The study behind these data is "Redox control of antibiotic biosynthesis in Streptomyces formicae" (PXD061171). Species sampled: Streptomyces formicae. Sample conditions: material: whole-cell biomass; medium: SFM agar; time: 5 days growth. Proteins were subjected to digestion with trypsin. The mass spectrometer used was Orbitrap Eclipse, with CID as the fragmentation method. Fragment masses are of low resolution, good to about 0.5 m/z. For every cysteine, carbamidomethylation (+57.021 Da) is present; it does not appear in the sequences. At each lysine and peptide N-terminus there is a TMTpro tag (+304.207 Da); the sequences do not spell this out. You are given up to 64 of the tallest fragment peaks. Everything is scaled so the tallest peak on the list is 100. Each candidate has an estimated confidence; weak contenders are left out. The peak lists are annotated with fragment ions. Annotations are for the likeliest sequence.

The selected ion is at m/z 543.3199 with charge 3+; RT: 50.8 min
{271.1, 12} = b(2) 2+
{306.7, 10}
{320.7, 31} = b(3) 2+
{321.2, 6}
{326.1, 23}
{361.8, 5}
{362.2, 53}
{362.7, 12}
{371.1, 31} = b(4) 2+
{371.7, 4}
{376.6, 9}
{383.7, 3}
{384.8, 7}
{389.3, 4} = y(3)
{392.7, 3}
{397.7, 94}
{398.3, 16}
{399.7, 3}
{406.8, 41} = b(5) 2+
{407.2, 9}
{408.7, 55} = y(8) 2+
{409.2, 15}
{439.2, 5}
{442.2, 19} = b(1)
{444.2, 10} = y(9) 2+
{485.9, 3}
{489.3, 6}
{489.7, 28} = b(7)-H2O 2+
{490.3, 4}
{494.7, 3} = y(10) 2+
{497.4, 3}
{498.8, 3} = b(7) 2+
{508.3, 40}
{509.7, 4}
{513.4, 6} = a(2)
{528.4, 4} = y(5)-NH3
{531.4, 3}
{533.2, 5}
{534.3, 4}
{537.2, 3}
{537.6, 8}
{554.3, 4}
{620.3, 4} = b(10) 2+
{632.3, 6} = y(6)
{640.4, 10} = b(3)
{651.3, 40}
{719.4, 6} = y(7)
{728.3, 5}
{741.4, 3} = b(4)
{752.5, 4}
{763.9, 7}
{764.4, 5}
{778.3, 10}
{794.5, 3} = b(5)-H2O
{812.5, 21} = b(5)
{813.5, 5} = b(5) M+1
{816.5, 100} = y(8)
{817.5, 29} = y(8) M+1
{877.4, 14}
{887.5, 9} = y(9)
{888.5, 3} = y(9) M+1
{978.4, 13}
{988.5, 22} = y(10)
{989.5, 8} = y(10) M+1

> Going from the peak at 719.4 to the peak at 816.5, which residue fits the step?
Subtraction gives 97.1, which matches the residue mass of proline (P) (97.1).

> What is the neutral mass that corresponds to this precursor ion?
1626.938 Da = 3 × (m/z − 1.00728).

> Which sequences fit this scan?
HVVTAPSSGVLTR, probability 0.99